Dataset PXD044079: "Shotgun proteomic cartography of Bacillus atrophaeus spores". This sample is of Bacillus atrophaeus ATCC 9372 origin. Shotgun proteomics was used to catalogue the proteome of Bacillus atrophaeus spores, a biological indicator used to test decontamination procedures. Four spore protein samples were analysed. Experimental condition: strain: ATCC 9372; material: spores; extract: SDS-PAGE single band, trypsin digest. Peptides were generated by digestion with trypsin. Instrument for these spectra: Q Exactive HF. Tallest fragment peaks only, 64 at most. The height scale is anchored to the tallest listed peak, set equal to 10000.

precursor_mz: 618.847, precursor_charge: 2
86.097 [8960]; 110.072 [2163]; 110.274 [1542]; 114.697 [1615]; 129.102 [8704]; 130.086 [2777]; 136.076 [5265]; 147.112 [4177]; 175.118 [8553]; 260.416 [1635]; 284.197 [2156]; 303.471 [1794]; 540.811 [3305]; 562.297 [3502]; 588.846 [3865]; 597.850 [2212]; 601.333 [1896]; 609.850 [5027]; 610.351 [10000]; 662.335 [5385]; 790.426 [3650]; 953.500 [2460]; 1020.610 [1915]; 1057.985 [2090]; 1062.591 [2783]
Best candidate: LGLYKGDTLEK, probability 0.99
PTMs: none
Elemental formula: C56H93N13O18
Intensity explained: 48%
Bond coverage: 5 of 10
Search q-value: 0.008
From protein: PNPLA domain-containing protein (BATR1942_10570, A0ABM5LYP4)
Stretches of unproven order: G2-L3, G6-E10
Ion assignments:
| m/z | ion |
|---|---|
| 86.097 | imm(L/I) |
| 129.102 | y1-H2O |
| 130.086 | y1-NH3 |
| 136.076 | imm(Y) |
| 147.112 | y1 |
| 284.197 | b3 |
| 562.297 | y10++ |
| 662.335 | y6 |
| 790.426 | y7 |
| 953.500 | y8 |